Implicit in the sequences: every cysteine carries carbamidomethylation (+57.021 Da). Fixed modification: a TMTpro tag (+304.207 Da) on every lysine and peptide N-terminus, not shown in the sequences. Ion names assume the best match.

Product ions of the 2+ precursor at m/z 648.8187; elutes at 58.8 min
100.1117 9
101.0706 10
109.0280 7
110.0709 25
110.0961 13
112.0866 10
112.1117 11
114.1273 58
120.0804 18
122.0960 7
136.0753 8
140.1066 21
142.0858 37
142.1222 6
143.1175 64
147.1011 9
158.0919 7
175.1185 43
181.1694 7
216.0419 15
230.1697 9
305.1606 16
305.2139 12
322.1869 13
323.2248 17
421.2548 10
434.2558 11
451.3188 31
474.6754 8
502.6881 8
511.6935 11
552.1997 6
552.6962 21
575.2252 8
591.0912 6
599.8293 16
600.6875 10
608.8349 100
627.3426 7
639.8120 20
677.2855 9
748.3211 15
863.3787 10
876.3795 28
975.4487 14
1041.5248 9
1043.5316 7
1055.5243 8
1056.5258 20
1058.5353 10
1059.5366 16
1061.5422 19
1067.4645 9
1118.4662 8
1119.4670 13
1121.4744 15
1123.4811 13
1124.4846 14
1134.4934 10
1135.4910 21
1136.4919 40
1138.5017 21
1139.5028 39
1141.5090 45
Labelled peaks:
ion	m/z
y1	175.1185
y2	322.1869
y3	421.2548
y6	863.3787
b1	434.2558
b2	677.2855
b3	748.3211
b4	876.3795
b5	975.4487
y1-17	158.0919
y2-17	305.1606
parent-98^2	599.8293
parent-18^2	639.8120
Imm-Q	101.0706
Imm-R-17	112.0866
Imm-F	120.0804
Imm-Y	136.0753
Imm-Y(ph)	216.0419
tag ion	305.2139
Suggested sequence: EY[Phospho]AQVFR
Match confidence: very high
Elemental formula: C50[13C]7H87N12[15N]2O18P
Precursor mass error: -0.6 ppm
Share of listed intensity explained: 25%
Cleavages seen: 6 of 6
Observed mass: 1295.623 Da
Order taken from the database: none

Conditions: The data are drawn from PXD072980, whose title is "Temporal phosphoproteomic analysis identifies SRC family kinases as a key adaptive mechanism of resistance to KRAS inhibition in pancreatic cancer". Source species: Homo sapiens. The sample: strain: Panc 04.03; material: pancreatic cancer cells. Proteolysis was carried out with trypsin. Instrument: Orbitrap Exploris 480 (fragmentation by HCD).